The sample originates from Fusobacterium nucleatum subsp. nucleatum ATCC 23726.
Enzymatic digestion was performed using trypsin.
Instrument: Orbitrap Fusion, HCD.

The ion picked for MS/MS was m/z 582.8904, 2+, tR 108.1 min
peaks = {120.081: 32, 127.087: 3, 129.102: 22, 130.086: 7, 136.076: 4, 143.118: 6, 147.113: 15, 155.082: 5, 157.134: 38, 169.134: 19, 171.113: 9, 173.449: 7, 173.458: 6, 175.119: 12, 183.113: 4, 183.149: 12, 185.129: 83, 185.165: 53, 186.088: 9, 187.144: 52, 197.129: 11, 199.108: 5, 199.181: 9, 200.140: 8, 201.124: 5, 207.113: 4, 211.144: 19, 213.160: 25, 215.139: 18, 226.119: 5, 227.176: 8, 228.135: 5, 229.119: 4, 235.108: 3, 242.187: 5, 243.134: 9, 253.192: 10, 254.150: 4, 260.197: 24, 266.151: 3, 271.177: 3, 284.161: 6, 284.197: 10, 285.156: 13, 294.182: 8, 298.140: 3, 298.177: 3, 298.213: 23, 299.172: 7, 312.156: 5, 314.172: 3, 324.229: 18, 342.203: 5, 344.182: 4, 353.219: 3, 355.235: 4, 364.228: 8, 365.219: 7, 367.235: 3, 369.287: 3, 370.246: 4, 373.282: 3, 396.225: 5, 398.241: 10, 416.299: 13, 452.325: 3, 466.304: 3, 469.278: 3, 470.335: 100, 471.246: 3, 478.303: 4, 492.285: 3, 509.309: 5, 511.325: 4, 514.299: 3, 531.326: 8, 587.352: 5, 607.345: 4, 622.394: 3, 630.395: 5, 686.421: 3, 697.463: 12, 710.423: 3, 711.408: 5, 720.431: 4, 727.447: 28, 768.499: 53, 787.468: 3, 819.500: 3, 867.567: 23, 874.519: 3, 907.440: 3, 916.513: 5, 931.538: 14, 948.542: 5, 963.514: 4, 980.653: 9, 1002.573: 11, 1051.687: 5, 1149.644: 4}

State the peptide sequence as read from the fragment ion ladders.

At charge 2+, a precursor m/z of 582.8904 gives a neutral mass of 1163.766 Da.

y series read C-terminus first; origin at water plus a proton (19.018):
y1 147.113: +128.095 = K
y2 260.197: +113.084 = L/I
y3 373.282: +113.085 = L/I
y4 470.335: +97.053 = P
y6 697.463: +227.128 = possibly A + R, or L/I + N, or Q + V
y7 768.499: +71.036 = A
y8 867.567: +99.068 = V
y9 980.653: +113.086 = L/I
y10 1051.687: +71.034 = A
Between the last y ion and the whole peptide (MH+): 113.09 = L/I

b ladder, starting at 1.007 for a proton, read from the N-terminus:
b2 185.129: +184.122 = possibly A + L/I
b3 298.213: +113.084 = L/I

So far the sequence reads LALVA<gap 227.128>PLLK, with masses in place of the unread parts. Leu and Ile weigh the same, so both are written L.

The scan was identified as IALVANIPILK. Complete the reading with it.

NI weighs 227.127, for the gap of 227.128.
Total: 1163.764 Da calculated, 1163.766 Da from the precursor.

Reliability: 99%
Explained peaks: 129.102 -> y1-18 | 130.086 -> y1-17 | 147.113 -> y1 | 157.134 -> a2 | 185.129 -> b2 | 242.187 -> y2-18 | 260.197 -> y2 | 284.197 -> int(ALV) | 285.156 -> int(VAN) | 298.213 -> b3 | 299.172 -> int(ANI) | 324.229 -> int(IPI) | 355.235 -> int(ALVA) | 373.282 -> y3 | 396.225 -> int(ANIP) | 398.241 -> int(LVAN) | 452.325 -> y4-18 | 470.335 -> y4 | 697.463 -> y6 | 768.499 -> y7 | 867.567 -> y8 | 980.653 -> y9 | 1051.687 -> y10
Probably mixed in: VITPVSFAGFPVDLKR (3+, m/z 582.67): 175.119 -> y1 | 213.160 -> b2 | 416.299 -> y3 | 531.326 -> y4 | 630.395 -> y5 | 727.447 -> y6 | 874.519 -> y7 | 931.538 -> y8 | 1002.573 -> y9 | 1149.644 -> y10